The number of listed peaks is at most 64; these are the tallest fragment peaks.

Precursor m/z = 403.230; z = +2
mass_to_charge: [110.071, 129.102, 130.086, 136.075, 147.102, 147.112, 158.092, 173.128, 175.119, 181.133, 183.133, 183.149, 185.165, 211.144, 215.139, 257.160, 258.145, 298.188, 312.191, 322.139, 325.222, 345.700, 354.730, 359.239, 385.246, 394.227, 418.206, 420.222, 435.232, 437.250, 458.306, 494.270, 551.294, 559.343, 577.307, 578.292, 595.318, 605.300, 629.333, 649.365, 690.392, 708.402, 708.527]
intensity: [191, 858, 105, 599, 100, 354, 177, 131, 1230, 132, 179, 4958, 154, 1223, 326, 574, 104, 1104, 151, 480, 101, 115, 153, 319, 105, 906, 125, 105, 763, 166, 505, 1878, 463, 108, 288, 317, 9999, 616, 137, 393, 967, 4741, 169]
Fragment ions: 175.119 y1, 437.250 y3, 494.270 y4, 595.318 y5, 708.402 y6, 211.144 b2, 312.191 b3, 158.092 y1-17, 257.160 y2-17, 420.222 y3-17, 577.307 y5-18, 578.292 y5-17, 690.392 y6-18, 345.700 y6-18^2, 183.149 a2, 394.227 prec-18^2, 215.139 internal LT, 322.139 internal TGY, 136.075 Y immonium
Best match: PLTGYVR
Probability correct: 99%
Alternatives: nothing close
Mods: none
Calculated mass: 804.4494 Da
Explained intensity: 80%
Backbone bonds with an ion: 5 of 6
Source protein: High mobility group protein 20A (HMG20A, Q9NP66)
Protein's organism: Homo sapiens
Neutral mass: 804.445 Da
Order not shown by the fragments: Y5-V6

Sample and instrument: The sample derives from Homo sapiens. How were the ions fragmented? By HCD.